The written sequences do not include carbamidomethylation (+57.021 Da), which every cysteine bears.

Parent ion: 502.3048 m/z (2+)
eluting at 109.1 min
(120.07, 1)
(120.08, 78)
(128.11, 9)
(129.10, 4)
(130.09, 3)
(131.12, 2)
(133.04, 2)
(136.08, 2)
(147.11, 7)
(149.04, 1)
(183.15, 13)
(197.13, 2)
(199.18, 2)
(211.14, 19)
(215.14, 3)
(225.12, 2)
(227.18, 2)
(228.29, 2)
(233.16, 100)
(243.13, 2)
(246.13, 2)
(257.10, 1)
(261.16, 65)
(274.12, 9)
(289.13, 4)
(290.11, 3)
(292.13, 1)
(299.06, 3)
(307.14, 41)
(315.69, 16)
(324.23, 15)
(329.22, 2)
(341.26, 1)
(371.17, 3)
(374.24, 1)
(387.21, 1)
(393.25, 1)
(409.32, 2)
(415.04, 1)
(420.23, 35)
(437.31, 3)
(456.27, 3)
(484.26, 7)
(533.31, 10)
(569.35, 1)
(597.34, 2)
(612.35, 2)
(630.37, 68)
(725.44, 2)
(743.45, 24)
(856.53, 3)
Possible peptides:
1. FLLPILCK: confident
Calculated mass: 1002.5936 Da; Explained intensity: 91%; Cleavages seen: 7 of 7; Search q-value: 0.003; Protein match: Gem-associated protein 5 (A0A8R2DLY2); Measured neutral mass: 1002.595 Da
Fragment matches:
immonium F: 120.08
y1-H2O: 129.10
y1-NH3: 130.09
immonium C(cam): 133.04
y1: 147.11
internal LP-CO: 183.15
internal LL-CO: 199.18
internal LP: 211.14
internal LL: 227.18
a2: 233.16
internal LC-CO: 246.13
b2: 261.16
internal LC: 274.12
y2-H2O: 289.13
y2: 307.14
y5²⁺: 315.69
internal LLP: 324.23
b3: 374.24
internal ILC: 387.21
y3: 420.23
internal LLPI: 437.31
internal PILC: 484.26
y4: 533.31
y5: 630.37
y6: 743.45
y7: 856.53

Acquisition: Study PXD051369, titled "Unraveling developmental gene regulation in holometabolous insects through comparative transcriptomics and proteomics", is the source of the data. The sample was prepared from Bombyx mori. enzyme=trypsin. For these measurements the instrument was Orbitrap Exploris 480 and fragmentation was done by HCD.